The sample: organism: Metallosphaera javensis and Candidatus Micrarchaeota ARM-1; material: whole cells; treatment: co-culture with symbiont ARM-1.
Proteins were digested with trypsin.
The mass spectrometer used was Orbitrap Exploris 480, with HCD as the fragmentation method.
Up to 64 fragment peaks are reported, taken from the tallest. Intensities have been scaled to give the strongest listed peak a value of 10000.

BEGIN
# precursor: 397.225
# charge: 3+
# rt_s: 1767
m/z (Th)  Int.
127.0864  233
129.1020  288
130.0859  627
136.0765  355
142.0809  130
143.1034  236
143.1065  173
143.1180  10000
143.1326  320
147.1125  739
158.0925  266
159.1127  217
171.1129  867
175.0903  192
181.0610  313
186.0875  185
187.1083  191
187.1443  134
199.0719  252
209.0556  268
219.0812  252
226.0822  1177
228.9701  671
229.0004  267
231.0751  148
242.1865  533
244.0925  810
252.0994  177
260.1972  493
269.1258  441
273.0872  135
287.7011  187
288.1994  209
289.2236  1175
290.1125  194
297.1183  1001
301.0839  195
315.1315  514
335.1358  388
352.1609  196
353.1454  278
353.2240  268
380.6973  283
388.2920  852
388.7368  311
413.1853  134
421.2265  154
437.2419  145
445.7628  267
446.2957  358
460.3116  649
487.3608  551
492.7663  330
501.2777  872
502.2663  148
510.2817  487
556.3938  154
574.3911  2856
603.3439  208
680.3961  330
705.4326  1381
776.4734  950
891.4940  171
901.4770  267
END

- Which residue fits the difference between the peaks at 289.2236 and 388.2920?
  The spacing comes out at 99.0684. That corresponds to valine (V), residue mass 99.0684.

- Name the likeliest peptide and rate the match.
  GIENAMSVVK[Methyl]K [strong]

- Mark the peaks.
  - 143.1180: a2
- 574.3911: y5
- 705.4326: y6
- 226.0822: internal-EN-18
- 289.2236: y2
- 297.1183: internal-ENA-18
- 776.4734: y7
- 501.2777: y9-18(2+)
- 171.1129: b2
- 388.2920: y3
- 244.0925: internal-EN
- 147.1125: y1
- 130.0859: y1-17
- 487.3608: y4
- 242.1865: internal-VK[Methyl]
- 315.1315: internal-ENA
- 510.2817: y9(2+)
- 388.7368: y7(2+)
- 129.1020: y1-18
- 353.2240: y6(2+)
- 445.7628: y8(2+)
- 158.0925: internal-NA-28
- 219.0812: internal-MS
- 159.1127: internal-SV-28
- 187.1083: internal-SV
- 287.7011: y5(2+)
- 186.0875: internal-NA
- 437.2419: y8-17(2+)